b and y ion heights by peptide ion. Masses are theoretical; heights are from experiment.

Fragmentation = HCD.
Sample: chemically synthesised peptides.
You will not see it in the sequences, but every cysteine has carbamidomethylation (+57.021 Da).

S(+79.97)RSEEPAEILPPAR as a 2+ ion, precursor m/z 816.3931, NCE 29
```text
(175.119,0.47) (y1)
(324.107,0.18) (b2)
(440.262,1.00) (y4)
(540.181,0.15) (b4)
(553.346,0.15) (y5)
(666.430,0.31) (y6)
(669.224,0.31) (b5)
(732.894,1.00) (y13^2+)
(963.562,0.80) (y9)
(1092.605,0.20) (y10)
(1192.525,0.43) (b10)
(1308.679,0.15) (y12)
```

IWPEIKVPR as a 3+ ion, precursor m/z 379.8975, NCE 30
```text
(175.119,0.07) (y1)
(250.171,0.03) (y4^2+)
(272.172,0.47) (y2)
(300.171,0.09) (b2)
(306.713,0.07) (y5^2+)
(371.240,0.29) (y3)
(419.761,1.00) (y7^2+)
(499.335,0.44) (y4)
(512.801,0.10) (y8^2+)
(612.419,0.62) (y5)
(741.462,0.34) (y6)
(838.515,0.12) (y7)
```

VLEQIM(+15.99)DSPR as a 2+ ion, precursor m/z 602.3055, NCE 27
```text
(175.119,0.03) (y1)
(213.160,0.93) (b2)
(272.172,0.25) (y2)
(311.137,0.02) (y5^2+)
(342.202,0.20) (b3)
(359.204,0.27) (y3)
(367.679,0.14) (y6^2+)
(431.708,0.14) (y7^2+)
(470.261,0.20) (b4)
(474.231,0.34) (y4)
(496.229,0.27) (y8^2+)
(552.771,0.33) (y9^2+)
(583.345,0.09) (b5)
(621.266,0.72) (y5)
(730.380,0.03) (b6)
(734.350,0.54) (y6)
(862.409,0.52) (y7)
(932.439,0.02) (b8)
(991.451,1.00) (y8)
(1104.535,0.09) (y9)
```

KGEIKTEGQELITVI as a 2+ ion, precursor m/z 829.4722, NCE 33
```text
(132.102,0.04) (y1)
(186.124,0.03) (b2)
(231.170,0.19) (y2)
(315.166,0.09) (b3)
(332.218,0.05) (y3)
(422.232,0.02) (b8^2+)
(428.250,0.30) (b4)
(486.261,0.06) (b9^2+)
(550.783,0.49) (b10^2+)
(556.345,0.16) (b5)
(607.325,1.00) (b11^2+)
(657.393,0.09) (b6)
(663.867,0.23) (b12^2+)
(714.391,0.15) (b13^2+)
(763.925,0.04) (b14^2+)
(786.436,0.18) (b7)
(843.457,0.06) (b8)
(971.516,0.13) (b9)
(1100.558,0.25) (b10)
(1213.642,0.31) (b11)
(1326.726,0.21) (b12)
(1427.774,0.05) (b13)
```

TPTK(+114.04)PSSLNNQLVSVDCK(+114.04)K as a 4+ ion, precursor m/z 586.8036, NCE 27
```text
(147.113,0.11) (y1)
(199.108,0.10) (b2)
(300.155,0.06) (b3)
(332.658,0.03) (y4^2+)
(382.192,0.05) (y5^2+)
(389.251,0.06) (y2)
(425.708,0.11) (y6^2+)
(475.242,0.09) (y7^2+)
(520.772,0.05) (b9^2+)
(531.784,0.04) (y8^2+)
(542.293,0.13) (b4)
(549.281,0.26) (y3)
(569.289,0.08) (y14^3+)
(577.794,0.23) (b10^2+)
(595.814,0.04) (y9^2+)
(641.823,0.54) (b11^2+)
(652.835,0.10) (y10^2+)
(664.308,0.58) (y4)
(682.353,0.04) (y16^3+)
(698.365,0.38) (b12^2+)
(709.856,0.13) (y11^2+)
(748.386,0.09) (y18^3+)
(763.377,0.27) (y5)
(766.398,0.04) (y12^2+)
(813.410,0.09) (b7)
(850.409,1.00) (y6)
(901.957,0.07) (y15^2+)
(926.494,0.07) (b8)
(949.477,0.31) (y7)
(1062.561,0.07) (y8)
```